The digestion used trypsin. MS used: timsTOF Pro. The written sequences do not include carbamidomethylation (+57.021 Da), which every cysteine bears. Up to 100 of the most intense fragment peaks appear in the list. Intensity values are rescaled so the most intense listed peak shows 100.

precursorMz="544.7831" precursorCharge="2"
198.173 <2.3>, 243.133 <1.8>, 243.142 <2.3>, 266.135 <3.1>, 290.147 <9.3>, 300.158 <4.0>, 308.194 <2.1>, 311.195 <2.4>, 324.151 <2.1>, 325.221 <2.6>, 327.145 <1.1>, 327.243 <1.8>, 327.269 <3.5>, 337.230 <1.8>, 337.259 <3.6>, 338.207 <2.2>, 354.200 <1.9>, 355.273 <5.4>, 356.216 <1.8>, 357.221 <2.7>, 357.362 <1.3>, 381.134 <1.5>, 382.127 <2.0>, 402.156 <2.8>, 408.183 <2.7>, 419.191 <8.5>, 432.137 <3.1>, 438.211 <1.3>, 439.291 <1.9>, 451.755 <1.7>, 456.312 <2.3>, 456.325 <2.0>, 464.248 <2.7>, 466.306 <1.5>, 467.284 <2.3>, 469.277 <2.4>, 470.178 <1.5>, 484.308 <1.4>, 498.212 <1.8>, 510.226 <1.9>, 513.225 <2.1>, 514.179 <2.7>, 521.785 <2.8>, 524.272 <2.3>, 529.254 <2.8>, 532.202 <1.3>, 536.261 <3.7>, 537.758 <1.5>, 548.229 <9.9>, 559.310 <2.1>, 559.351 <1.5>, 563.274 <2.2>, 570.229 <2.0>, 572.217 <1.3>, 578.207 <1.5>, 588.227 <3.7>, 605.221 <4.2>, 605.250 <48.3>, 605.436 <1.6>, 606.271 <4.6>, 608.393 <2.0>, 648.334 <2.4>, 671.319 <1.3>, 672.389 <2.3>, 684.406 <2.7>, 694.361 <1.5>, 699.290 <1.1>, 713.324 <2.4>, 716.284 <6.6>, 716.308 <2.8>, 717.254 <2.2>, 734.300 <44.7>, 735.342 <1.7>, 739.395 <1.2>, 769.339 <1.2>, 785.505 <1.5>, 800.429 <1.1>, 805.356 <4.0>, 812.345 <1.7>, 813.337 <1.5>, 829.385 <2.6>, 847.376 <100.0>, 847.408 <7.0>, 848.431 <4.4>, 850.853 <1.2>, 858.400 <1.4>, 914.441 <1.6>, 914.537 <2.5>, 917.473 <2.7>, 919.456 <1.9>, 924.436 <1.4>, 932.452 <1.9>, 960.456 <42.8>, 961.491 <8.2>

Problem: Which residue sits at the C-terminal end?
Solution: Arginine, i.e. R.

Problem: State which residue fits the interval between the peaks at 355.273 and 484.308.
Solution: Gap of 129.035 observed, consistent with residue mass 129.043 for glutamate (E).

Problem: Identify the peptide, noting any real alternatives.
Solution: KLLEGEEDR 99%

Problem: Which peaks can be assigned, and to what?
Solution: 243.133 -> internal LE; 290.147 -> y(2); 337.259 -> b(3)-18; 338.207 -> internal LLE-18; 355.273 -> b(3); 356.216 -> internal LLE; 402.156 -> y(3)-17; 419.191 -> y(3); 466.306 -> b(4)-18; 467.284 -> b(4)-17; 484.308 -> b(4); 536.261 -> p-17^2; 548.229 -> y(4); 588.227 -> y(5)-17; 605.250 -> y(5); 716.284 -> y(6)-18; 734.300 -> y(6); 847.376 -> y(7); 914.441 -> b(8); 960.456 -> y(8)

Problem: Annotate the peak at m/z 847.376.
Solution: Peak at m/z 847.376, assigned y(7): the last 7 residues (LEGEEDR), charge 1+.

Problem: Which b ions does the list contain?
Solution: b3, b4 and b8.